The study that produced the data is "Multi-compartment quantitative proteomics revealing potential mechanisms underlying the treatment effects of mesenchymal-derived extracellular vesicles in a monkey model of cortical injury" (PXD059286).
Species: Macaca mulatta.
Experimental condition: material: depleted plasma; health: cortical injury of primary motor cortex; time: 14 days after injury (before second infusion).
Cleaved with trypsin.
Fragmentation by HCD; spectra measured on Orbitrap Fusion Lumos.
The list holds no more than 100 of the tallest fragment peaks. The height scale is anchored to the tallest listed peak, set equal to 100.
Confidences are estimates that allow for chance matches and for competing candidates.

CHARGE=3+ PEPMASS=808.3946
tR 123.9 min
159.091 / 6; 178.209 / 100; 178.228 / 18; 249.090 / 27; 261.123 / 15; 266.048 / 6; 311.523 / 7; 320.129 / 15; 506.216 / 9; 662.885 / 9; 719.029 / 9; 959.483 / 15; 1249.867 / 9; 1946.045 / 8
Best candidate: M[+15.9949]TAWPYLTQDGSGNFLHIEVK
Assignment confidence: 60%
Could also be: none found
Fragment ions:
b2: 249.09
b3: 320.13
y17²⁺: 959.48
b4: 506.22
imm. W: 159.09